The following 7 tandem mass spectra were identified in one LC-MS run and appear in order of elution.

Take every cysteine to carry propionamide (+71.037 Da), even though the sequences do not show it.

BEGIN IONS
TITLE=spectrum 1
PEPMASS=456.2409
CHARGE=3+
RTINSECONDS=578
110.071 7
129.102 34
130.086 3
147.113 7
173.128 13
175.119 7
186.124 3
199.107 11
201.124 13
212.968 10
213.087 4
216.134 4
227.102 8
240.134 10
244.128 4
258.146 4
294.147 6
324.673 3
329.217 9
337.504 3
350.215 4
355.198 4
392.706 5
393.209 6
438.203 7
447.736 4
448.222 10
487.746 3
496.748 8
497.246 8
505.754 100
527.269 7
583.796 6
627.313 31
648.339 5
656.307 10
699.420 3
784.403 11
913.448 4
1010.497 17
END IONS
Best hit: ISGVPEKENHTR (prob. 0.99)
Share of listed intensity explained: 72%
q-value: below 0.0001
Protein: heme oxygenase (biliverdin-producing) (HMOX2, F1MTY9)
Precursor neutral mass: 1365.701 Da
Fragment annotation: [(110.071, "immonium H"), (173.128, "a2"), (175.119, "y1"), (199.107, "internal PE-28"), (201.124, "b2"), (227.102, "internal PE"), (240.134, "b3-18"), (244.128, "internal SGV"), (258.146, "b3"), (355.198, "internal PEK"), (392.706, "y6^2+"), (448.222, "y7-18^2+"), (496.748, "y8-18^2+"), (497.246, "y8-17^2+"), (505.754, "y8^2+"), (527.269, "y4"), (583.796, "y10^2+"), (627.313, "y11^2+"), (656.307, "y5"), (784.403, "y6"), (913.448, "y7"), (1010.497, "y8")]

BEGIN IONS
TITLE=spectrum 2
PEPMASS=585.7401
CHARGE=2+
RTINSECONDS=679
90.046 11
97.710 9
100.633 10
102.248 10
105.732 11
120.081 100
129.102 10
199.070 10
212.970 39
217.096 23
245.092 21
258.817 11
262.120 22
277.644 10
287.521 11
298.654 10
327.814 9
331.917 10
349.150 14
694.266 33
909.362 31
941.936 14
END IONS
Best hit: FNSQDECEK (prob. 0.90)
Share of listed intensity explained: 53%
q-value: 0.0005
Protein: Collagen alpha-3(VI) chain (COL6A3, E1BB91)
Precursor neutral mass: 1169.466 Da
Fragment annotation: [(120.081, "immonium F"), (129.102, "y1-18"), (245.092, "b2-17"), (262.120, "b2"), (349.150, "b3"), (694.266, "y5"), (909.362, "y7")]

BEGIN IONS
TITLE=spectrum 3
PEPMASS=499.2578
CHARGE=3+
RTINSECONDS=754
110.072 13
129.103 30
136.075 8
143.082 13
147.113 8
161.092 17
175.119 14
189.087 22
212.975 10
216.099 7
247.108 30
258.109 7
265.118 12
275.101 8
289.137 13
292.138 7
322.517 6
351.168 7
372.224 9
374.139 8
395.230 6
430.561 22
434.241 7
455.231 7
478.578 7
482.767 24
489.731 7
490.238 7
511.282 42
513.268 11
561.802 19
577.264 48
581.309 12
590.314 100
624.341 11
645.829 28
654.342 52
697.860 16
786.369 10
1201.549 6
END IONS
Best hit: TSQGTGPSRPPTPGR (prob. 0.99)
Share of listed intensity explained: 54%
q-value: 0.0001
Protein: Rap guanine nucleotide exchange factor 3 (RAPGEF3, A0AAA9STU5)
Precursor neutral mass: 1494.752 Da
Fragment annotation: [(161.092, "a2"), (175.119, "y1"), (189.087, "b2"), (216.099, "internal SQ"), (434.241, "y8^2+"), (482.767, "y9^2+"), (511.282, "y10^2+"), (561.802, "y11^2+"), (581.309, "y12-18^2+"), (590.314, "y12^2+"), (624.341, "y6"), (645.829, "y13-17^2+"), (654.342, "y13^2+"), (697.860, "y14^2+")]

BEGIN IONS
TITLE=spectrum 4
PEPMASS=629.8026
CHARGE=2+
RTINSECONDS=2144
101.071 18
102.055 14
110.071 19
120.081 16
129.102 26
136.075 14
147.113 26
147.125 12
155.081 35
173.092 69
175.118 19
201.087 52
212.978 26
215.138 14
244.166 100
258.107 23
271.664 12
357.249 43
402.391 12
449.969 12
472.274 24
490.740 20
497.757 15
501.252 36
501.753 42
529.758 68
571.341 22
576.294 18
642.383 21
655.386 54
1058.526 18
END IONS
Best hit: AEGPDM[+15.9949]AVDLPK (prob. 0.99)
Share of listed intensity explained: 69%
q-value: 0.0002
Protein: AHNAK nucleoprotein (AHNAK, A0A3Q1NE82)
Precursor neutral mass: 1257.591 Da
Fragment annotation: [(102.055, "immonium E"), (129.102, "y1-18"), (147.113, "y1"), (155.081, "internal GP"), (173.092, "a2"), (201.087, "b2"), (244.166, "y2"), (258.107, "b3"), (357.249, "y3"), (472.274, "y4"), (501.252, "y9^2+"), (501.753, "y9^2+ isotope"), (529.758, "y10^2+"), (571.341, "y5"), (642.383, "y6"), (1058.526, "y10")]

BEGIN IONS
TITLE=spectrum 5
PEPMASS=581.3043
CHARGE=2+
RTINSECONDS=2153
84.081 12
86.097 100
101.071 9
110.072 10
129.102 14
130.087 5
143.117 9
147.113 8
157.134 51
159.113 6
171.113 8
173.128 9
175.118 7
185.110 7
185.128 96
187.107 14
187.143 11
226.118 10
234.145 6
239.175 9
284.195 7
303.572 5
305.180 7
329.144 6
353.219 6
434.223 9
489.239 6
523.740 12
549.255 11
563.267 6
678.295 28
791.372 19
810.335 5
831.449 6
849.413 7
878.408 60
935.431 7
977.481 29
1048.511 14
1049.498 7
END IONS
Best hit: IAVSIEDEASK (prob. 0.99)
Share of listed intensity explained: 80%
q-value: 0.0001
Protein: Constitutive coactivator of PPAR-gamma-like protein 1 (FAM120A, A6H7H1)
Precursor neutral mass: 1160.594 Da
Fragment annotation: [(84.081, "immonium K-17"), (86.097, "immonium L/I"), (129.102, "y1-18"), (130.087, "y1-17"), (143.117, "internal AV-28"), (147.113, "y1"), (157.134, "a2"), (159.113, "internal VS-28"), (171.113, "internal AV"), (185.128, "b2"), (187.107, "internal VS"), (234.145, "y2"), (284.195, "b3"), (305.180, "y3"), (353.219, "b4-18"), (434.223, "y4"), (489.239, "y9^2+"), (549.255, "y5"), (678.295, "y6"), (791.372, "y7"), (878.408, "y8"), (977.481, "y9"), (1048.511, "y10")]

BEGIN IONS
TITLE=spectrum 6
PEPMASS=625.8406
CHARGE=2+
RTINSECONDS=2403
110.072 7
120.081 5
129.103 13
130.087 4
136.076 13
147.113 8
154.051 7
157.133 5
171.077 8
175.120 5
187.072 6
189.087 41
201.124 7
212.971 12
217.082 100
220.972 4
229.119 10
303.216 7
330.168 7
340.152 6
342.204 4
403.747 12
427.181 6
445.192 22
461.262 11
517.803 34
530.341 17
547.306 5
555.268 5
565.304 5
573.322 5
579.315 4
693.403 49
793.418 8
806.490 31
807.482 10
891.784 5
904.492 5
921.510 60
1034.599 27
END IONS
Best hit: SEIDLYNIRK (prob. 0.99)
Share of listed intensity explained: 82%
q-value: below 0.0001
Precursor neutral mass: 1249.667 Da
Fragment annotation: [(129.103, "y1-18"), (130.087, "y1-17"), (136.076, "immonium Y"), (147.113, "y1"), (189.087, "a2"), (201.124, "internal ID-28"), (217.082, "b2"), (229.119, "internal ID"), (303.216, "y2"), (330.168, "b3"), (342.204, "internal IDL"), (403.747, "y6^2+"), (427.181, "b4-18"), (445.192, "b4"), (461.262, "y7^2+"), (517.803, "y8^2+"), (530.341, "y4"), (573.322, "y9-18^2+"), (693.403, "y5"), (806.490, "y6"), (904.492, "y7-17"), (921.510, "y7"), (1034.599, "y8")]

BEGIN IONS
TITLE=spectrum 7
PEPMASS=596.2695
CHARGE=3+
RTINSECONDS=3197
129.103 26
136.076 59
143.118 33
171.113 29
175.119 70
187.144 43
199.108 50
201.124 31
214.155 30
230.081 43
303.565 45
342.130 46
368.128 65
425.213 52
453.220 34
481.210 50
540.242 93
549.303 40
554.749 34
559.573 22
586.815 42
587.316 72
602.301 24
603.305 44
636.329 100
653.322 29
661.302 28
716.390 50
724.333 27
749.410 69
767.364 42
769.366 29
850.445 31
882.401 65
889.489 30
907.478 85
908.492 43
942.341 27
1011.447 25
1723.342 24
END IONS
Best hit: YM[+15.9949]GLPTPEDNLDSYR (prob. 0.99)
Share of listed intensity explained: 39%
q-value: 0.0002
Protein: Dipeptidyl peptidase 4 (DPP4, P81425)
Precursor neutral mass: 1785.787 Da
Fragment annotation: [(136.076, "immonium Y"), (175.119, "y1"), (342.130, "internal PED"), (368.128, "b3"), (425.213, "y3"), (453.220, "a4"), (481.210, "b4"), (540.242, "y4"), (554.749, "y9^2+"), (653.322, "y5"), (661.302, "b6-18"), (767.364, "y6"), (882.401, "y7"), (1011.447, "y8")]

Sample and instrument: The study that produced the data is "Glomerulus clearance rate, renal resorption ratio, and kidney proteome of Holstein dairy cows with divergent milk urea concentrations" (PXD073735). Sample source (organism): Bos taurus. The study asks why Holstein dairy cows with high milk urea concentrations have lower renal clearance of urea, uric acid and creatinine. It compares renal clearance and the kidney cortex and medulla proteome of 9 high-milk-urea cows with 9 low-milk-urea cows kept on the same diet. Recorded for this sample: strain: German Holstein; material: kidney cortex and medulla; medium: total mixed ration, 15% crude protein. Digest: trypsin. The data come from Q Exactive HF.